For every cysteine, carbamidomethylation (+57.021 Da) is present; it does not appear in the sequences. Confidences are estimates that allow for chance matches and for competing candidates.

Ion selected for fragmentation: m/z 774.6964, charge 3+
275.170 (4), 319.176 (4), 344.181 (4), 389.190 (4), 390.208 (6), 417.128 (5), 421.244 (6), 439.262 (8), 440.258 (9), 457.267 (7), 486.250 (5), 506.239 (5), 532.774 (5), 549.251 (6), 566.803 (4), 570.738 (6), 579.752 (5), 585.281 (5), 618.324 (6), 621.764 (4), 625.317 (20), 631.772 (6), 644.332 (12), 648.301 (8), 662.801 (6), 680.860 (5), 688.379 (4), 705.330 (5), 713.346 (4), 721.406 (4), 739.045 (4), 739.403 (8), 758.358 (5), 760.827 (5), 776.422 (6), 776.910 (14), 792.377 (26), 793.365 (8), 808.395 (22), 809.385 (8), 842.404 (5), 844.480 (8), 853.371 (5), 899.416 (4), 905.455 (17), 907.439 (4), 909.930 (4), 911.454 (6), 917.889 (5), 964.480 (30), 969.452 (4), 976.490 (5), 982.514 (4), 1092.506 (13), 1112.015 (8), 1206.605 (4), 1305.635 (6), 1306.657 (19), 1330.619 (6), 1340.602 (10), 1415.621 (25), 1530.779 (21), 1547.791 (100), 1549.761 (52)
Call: VASEQSSHATCTVGVW[+3.9949]IDAGSR - tentative
Observed mass: 2321.067 Da
Peak annotations: 319.176: y3; 390.208: y4; 570.738: b11-H2O++; 579.752: b11++; 618.324: y6; 621.764: b12-NH3++; 713.346: y13++; 808.395: y7; 964.480: y9; 1112.015: y21++; 1340.602: b13-H2O; 1415.621: b14

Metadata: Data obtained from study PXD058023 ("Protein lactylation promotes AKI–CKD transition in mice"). Sample organism: Mus musculus. Recorded for this sample: material: kidney. The digesting enzyme was trypsin. The spectra were recorded on timsTOF Pro. Processing: isotope clusters collapsed and converted to charge 1; other peaks left as measured.